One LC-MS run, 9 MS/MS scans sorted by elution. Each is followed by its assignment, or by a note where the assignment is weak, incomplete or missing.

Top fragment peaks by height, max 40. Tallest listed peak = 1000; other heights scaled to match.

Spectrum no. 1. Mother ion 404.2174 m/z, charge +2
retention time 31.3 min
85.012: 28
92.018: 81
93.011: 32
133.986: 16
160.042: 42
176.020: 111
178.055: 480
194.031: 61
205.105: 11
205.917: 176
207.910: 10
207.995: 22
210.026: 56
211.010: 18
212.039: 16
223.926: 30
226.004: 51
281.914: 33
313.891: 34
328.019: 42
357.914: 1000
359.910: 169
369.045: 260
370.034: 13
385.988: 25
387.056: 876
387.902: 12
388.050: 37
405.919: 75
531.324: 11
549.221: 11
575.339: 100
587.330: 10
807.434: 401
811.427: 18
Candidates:
  TMTVVEK, 25%
  anything else, 75%
Explained peaks: 575.339 y5

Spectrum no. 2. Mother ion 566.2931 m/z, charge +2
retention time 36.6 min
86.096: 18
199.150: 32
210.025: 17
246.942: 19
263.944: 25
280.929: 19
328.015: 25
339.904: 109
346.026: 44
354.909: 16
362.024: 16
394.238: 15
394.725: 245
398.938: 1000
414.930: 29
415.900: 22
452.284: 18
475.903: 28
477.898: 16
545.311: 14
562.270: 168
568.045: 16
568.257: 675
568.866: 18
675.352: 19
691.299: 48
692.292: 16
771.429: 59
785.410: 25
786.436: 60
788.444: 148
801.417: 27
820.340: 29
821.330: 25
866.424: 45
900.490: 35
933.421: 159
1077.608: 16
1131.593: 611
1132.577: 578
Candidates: no confident match

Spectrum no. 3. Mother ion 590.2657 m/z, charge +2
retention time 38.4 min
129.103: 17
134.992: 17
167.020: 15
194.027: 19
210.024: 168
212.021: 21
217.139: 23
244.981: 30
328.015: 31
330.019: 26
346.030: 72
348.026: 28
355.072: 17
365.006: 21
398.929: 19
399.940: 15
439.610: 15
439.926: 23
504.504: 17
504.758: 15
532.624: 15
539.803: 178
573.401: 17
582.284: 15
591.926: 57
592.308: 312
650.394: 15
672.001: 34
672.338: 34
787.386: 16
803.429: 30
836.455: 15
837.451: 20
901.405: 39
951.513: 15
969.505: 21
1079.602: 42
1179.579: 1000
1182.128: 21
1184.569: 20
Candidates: unidentified

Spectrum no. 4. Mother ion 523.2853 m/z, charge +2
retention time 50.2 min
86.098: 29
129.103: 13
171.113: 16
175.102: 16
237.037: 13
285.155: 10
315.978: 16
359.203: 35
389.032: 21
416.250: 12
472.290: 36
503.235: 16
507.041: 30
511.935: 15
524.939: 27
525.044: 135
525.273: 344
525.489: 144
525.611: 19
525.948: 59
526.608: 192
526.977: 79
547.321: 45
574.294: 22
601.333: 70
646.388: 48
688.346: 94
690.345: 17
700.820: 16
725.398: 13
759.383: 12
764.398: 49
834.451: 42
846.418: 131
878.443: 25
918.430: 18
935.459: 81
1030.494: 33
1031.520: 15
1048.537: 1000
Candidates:
  KSDDKLPSR, 30%
  anything else, 70%
Explained peaks: 359.203 y3 | 472.290 y4 | 574.294 b5 | 86.098 imm(L/I)

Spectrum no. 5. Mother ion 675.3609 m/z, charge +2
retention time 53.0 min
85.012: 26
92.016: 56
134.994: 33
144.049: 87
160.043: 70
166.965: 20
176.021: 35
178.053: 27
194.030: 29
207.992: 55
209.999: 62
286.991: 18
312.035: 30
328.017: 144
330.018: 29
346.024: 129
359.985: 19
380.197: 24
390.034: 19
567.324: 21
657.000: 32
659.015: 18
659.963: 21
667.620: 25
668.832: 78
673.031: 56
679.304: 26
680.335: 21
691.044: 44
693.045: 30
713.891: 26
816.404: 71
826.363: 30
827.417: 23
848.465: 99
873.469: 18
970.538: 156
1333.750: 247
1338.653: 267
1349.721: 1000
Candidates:
  IEHPQSLIDAAR, 30%
  anything else, 70%
Explained peaks: 873.469 y8 | 970.538 y9 | 380.197 b3 | 1349.721 p

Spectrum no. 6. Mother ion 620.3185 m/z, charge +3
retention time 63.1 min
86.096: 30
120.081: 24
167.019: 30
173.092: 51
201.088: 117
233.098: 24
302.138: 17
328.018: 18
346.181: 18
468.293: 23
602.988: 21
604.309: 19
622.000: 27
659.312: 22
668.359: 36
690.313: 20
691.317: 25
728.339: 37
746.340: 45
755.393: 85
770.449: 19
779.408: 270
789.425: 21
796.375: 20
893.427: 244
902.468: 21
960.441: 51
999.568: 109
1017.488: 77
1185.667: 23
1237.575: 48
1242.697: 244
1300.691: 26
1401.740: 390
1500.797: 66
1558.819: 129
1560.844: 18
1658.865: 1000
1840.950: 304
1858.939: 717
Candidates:
  AETGVTDATMAAAQLRPR, 45%
  AETGVTDAAMATAQLRPR, 35%
  anything else, 20%
Explained peaks for the leading candidate: 1185.667 y11 | 1300.691 y12 | 1401.740 y13 | 1500.797 y14 | 779.408 y15++ | 1658.865 y16 | 201.088 b2 | 302.138 b3 | 173.092 a2 | 233.098 int TM | 86.096 imm(L/I)
Probably co-isolated: DRTQSASVDFSSTSFVK, 3+, precursor 621.30. Ions: 659.312 b6 | 755.393 y7 | 902.468 y8 | 960.441 b9 | 1017.488 y9

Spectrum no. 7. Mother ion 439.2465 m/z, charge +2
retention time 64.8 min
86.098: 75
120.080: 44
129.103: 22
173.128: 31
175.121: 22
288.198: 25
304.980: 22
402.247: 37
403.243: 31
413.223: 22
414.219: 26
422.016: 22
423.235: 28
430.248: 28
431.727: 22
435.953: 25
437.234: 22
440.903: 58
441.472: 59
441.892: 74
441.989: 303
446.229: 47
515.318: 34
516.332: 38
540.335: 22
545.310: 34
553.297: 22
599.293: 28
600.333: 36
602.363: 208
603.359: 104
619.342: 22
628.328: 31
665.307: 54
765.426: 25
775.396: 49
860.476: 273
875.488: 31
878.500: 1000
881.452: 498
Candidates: unassigned

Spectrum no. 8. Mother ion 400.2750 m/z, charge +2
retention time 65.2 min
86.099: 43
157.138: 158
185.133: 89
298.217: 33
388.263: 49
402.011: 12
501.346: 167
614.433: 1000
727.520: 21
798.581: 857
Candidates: none found

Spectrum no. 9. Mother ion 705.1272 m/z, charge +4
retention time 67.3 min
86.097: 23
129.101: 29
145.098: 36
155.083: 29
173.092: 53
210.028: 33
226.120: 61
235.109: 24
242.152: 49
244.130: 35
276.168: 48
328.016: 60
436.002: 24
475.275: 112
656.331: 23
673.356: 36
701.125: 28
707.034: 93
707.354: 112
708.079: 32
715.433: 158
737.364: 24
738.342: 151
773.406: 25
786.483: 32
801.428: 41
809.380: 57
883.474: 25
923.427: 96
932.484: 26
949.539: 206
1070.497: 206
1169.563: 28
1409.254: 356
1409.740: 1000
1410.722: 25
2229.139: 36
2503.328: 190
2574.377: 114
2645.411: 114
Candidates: unknown

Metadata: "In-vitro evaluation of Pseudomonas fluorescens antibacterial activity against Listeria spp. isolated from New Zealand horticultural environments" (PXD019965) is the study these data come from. Organism of origin: Pseudomonas fluorescens. Pseudomonas fluorescens isolates from an apple packhouse that inhibit Listeria on solid media were profiled by whole-cell lysate proteomics to compare secretion system proteins, especially the type VI secretion system, among strains. Four strains were analysed. Experimental condition: material: cells; medium: BHI broth; time: 24 h growth; extract: whole-cell lysate, tryptic digest. Cleaved with trypsin. The spectra were recorded on TripleTOF 6600.